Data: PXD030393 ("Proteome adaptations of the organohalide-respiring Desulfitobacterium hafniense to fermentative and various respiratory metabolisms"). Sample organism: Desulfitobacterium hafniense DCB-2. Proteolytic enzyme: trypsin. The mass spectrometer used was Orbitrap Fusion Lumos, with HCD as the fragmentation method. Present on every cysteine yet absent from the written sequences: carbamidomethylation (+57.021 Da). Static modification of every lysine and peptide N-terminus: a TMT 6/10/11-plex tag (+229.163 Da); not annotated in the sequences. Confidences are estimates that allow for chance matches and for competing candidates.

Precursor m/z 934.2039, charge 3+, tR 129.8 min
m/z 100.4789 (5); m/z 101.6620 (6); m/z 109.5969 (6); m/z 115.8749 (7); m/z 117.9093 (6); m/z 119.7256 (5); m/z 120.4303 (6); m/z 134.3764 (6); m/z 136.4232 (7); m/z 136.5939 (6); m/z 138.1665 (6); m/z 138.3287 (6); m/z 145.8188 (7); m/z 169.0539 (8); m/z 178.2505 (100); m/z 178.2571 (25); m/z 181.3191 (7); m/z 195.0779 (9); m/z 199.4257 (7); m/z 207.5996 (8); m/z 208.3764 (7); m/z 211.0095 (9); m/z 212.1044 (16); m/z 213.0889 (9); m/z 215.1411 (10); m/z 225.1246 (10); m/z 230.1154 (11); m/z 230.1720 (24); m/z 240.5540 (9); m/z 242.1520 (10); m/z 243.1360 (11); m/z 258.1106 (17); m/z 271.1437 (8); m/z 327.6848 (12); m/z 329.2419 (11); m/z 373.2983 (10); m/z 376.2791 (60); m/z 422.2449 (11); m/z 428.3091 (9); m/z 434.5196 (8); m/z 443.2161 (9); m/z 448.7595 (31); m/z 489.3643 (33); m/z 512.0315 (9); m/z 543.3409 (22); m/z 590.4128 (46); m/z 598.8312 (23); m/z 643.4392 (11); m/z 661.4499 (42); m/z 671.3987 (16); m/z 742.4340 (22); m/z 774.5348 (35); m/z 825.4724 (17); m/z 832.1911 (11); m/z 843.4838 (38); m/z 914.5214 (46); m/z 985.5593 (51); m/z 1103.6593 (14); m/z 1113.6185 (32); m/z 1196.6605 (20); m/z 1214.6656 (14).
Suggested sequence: VVDQATAAQTIQELEAEIATLK
Probability correct: 99%
Molecular formula: C117[13C]8H212N28[15N]2O41
Calculated monoisotopic mass: 2799.5635 Da
Mass error: +9.4 ppm
Share of listed intensity explained: 63%
Backbone bonds with an ion: 16 of 21
Taxon: Desulfitobacterium hafniense
Neutral mass: 2799.590 Da
Ions assigned:
mz,ion
212.1044,int QT-H2O
215.1411,int TI
225.1246,int EL-H2O
230.1154,int QT
230.1720,cleaved tag
242.1520,int IQ
243.1360,int EL
258.1106,int QE
271.1437,int AAQ
329.2419,b1
376.2791,y1
428.3091,b2
443.2161,int ELEA
489.3643,y2
543.3409,b3
590.4128,y3
643.4392,y4-H2O
661.4499,y4
671.3987,b4
742.4340,b5
774.5348,y5
825.4724,b6-H2O
843.4838,b6
914.5214,b7
985.5593,b8
1103.6593,y8
1113.6185,b9
1196.6605,b10-H2O
1214.6656,b10